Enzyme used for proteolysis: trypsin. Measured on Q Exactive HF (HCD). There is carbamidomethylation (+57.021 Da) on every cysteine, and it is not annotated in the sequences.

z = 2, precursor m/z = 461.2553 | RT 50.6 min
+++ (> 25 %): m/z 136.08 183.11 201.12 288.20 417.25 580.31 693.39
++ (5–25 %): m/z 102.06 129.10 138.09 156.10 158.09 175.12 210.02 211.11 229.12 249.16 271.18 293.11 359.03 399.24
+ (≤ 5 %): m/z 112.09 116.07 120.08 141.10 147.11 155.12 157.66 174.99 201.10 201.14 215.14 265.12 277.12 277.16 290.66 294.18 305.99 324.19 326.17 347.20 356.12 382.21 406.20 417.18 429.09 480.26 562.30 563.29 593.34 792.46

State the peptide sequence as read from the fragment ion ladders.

With m/z 461.2553 and charge 2+, the precursor has a neutral mass of 920.496 Da.

Reading from the C-terminal end, the y series starts at water plus a proton (19.018):
y1 175.12: +156.10 = R
y2 288.20: +113.08 = L/I
y3 417.25: +129.05 = E
y4 580.31: +163.06 = Y
y5 693.39: +113.08 = L/I
y6 792.46: +99.07 = V
Step from the last y ion to MH+: 129.04 = E

The peptide matched here is EVLYELR; its mass is calculated as 920.497 Da. Note that the steps do not separate L from I.

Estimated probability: 0.99
Peaks accounted for: {"y4": 580.31, "y5": 693.39, "a2": 201.12, "y2": 288.20, "y3": 417.25, "Y immonium": 136.08, "y1": 175.12, "internal LY-CO": 249.16, "b2": 229.12, "b2-H2O": 211.11, "internal YE": 293.11, "y2-NH3": 271.18, "y3-H2O": 399.24, "y1-NH3": 158.09, "a1": 102.06, "y4-NH3": 563.29, "internal LY": 277.16, "b3-H2O": 324.19, "internal LYE": 406.20, "internal YE-CO": 265.12, "y6": 792.46, "R-NH3 immonium": 112.09, "y4^2": 290.66, "y5^2": 347.20, "y4-H2O": 562.30}